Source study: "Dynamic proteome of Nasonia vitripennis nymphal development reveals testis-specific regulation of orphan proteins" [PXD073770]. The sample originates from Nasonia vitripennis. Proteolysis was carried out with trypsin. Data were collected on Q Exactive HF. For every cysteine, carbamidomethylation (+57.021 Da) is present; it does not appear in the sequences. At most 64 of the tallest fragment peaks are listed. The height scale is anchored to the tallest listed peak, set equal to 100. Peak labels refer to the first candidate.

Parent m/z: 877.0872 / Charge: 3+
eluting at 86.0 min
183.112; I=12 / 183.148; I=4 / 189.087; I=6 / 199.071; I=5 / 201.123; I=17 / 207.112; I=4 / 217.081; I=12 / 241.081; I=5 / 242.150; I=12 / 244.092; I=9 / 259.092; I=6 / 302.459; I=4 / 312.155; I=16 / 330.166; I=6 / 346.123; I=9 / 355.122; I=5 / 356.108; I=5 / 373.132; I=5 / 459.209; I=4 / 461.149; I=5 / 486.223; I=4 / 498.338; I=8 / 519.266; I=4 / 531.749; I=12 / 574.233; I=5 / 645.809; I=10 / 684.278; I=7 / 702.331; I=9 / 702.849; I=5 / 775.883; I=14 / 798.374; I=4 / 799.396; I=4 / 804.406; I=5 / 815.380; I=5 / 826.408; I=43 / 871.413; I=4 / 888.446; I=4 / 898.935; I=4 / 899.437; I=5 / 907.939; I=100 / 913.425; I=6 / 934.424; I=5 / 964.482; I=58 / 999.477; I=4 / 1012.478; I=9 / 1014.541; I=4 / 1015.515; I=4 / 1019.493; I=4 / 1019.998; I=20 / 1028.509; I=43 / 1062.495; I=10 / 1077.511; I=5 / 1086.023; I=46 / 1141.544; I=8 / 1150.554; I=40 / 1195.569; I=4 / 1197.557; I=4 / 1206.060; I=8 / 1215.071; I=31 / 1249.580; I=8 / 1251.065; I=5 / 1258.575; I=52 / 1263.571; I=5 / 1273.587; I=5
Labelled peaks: 519.266 -> y4, 804.406 -> y6, 1062.495 -> y8, 531.749 -> y8++, 645.809 -> y10++, 775.883 -> y12++, 826.408 -> y13++, 907.939 -> y14++, 964.482 -> y15++, 1028.509 -> y16++, 1086.023 -> y17++, 1150.554 -> y18++, 1215.071 -> y19++, 1258.575 -> y20++, 201.123 -> b2, 330.166 -> b3, 459.209 -> b4, 574.233 -> b5, 815.380 -> b7, 1273.587 -> y10-NH3, 898.935 -> y14-H2O++, 899.437 -> y14-NH3++, 1019.493 -> y16-H2O++, 1019.998 -> y16-NH3++, 1077.511 -> y17-NH3++, 1141.544 -> y18-H2O++, 1206.060 -> y19-H2O++, 1249.580 -> y20-H2O++, 183.112 -> b2-H2O, 312.155 -> b3-H2O, 684.278 -> b6-H2O, 871.413 -> precursor-NH3+++, 189.087 -> int(SE-CO), 199.071 -> int(SE-H2O), 217.081 -> int(SE), 241.081 -> int(EE-H2O), 242.150 -> int(QL), 244.092 -> int(DQ), 259.092 -> int(EE), 346.123 -> int(SEE), 355.122 -> int(EDQ-H2O), 373.132 -> int(EDQ), 461.149 -> int(SEED)
Suggested sequence: ISEEDQLYTFILDEEREALCR - 99%
PTMs: only the fixed ones | Molecular formula: C113H177N29O41S | Monoisotopic mass: 2628.2377 Da | Mass error: +0.8 ppm | Backbone bonds with an ion: 13 of 20 | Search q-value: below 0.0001 | Observed mass: 2628.240 Da | Residues the ladder does not order: F10-I11, L12-D13, R16-E17, A18-R21